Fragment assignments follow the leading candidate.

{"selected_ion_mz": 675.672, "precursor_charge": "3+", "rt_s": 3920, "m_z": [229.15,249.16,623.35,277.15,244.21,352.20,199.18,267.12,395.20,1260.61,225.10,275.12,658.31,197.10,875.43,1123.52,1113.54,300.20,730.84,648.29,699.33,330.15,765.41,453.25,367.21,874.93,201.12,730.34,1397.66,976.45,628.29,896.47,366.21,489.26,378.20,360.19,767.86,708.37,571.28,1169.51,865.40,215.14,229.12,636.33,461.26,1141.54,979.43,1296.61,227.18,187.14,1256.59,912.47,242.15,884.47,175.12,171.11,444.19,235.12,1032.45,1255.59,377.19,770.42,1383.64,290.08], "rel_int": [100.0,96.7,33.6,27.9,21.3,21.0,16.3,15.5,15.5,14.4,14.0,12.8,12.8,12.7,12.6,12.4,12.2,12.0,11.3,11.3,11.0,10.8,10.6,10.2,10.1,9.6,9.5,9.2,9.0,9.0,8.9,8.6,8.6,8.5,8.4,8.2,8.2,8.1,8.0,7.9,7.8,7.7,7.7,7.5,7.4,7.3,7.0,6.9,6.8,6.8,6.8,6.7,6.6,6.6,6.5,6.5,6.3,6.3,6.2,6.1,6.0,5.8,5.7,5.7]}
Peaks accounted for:
ion	m/z
y2 +PL	229.15
y3 +H	366.21
y4 +S	453.25
y6 +GI	623.35
y7 +F	770.42
y8 +N	884.47
y11 +GGD	1113.54
y12 +F	1260.61
y13 +H	1397.66
y13^2	699.33
y14^2 +H	767.86
y16^2 +TL	874.93
b2 +YL	277.15
b3 +T	378.20
b6 +LHH	765.41
b7 +F	912.47
b10 +GGD	1141.54
b10^2	571.28
b11 +N	1255.59
b11^2	628.29
b13^2 +FG	730.34
b3-18	360.19
a2	249.16
int. GI	171.11
int. LT-28	187.14
int. SH-28	197.10
int. IS	201.12
int. LT	215.14
int. SH	225.10
int. HP	235.12
int. HH	275.12
int. TLH	352.20
int. GISH	395.20
int. TLHH	489.26
b13^2 iso1	730.84
y16^2 iso1	875.43
b11 iso1	1256.59
Best candidate: YLTLHHFGGDNFGISHPL - firm, 99%
Formula: C95H133N25O25; Monoisotopic mass: 2023.9904 Da; Backbone bonds with an ion: 13 of 17; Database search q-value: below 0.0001; Species: Entamoeba histolytica

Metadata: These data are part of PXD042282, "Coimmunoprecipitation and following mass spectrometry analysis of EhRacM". Organism of origin: Entamoeba histolytica HM-1:IMSS. Sample details: strain: HM-1:IMSS; material: trophozoites; genotype: HA-EhRacM overexpression; treatment: DSP crosslinking; medium: BIS medium; extract: anti-HA co-immunoprecipitation eluate. Proteins were digested with trypsin. The spectra were recorded on Orbitrap Fusion Lumos.